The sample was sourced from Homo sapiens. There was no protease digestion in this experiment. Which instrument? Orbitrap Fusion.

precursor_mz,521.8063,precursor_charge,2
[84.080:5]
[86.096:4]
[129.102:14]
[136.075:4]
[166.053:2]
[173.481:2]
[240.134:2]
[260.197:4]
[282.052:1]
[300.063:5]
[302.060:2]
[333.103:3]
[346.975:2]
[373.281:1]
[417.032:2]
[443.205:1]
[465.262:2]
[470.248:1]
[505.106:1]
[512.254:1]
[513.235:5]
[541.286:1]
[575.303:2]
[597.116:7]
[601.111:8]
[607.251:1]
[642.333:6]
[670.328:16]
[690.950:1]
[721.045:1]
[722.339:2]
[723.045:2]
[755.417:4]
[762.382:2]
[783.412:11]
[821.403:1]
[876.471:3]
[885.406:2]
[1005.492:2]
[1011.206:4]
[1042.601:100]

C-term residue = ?
That is leucine or isoleucine (L/I).

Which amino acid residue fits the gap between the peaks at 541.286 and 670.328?
The separation is 129.042, consistent with glutamate (E) at residue mass 129.043.

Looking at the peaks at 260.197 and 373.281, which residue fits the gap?
gap=113.084; residue=leucine or isoleucine (L/I); residue mass=113.084

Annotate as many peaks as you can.
| m/z | ion |
|---|---|
| 260.197 | y2 +KL |
| 373.281 | y3 +I |
| 470.248 | b4 |
| 541.286 | b5 +A |
| 670.328 | b6 +E |
| 783.412 | b7 +I |
| 642.333 | a6 |
| 755.417 | a7 |
| 1042.601 | p |
| 84.080 | imm(K-NH3) |
| 86.096 | imm(L/I) |

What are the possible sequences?
AQNRAEIKL
Est. probability: 95%

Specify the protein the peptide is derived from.
KH domain-containing RNA-binding protein QKI (QKI, Q96PU8), residues 160 to 168.

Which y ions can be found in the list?
y2 and y3.

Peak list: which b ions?
b4, b5, b6 and b7.

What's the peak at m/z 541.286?
You are looking at b5 at m/z 541.286, which corresponds to the first 5 residues (AQNRA), charge 1+.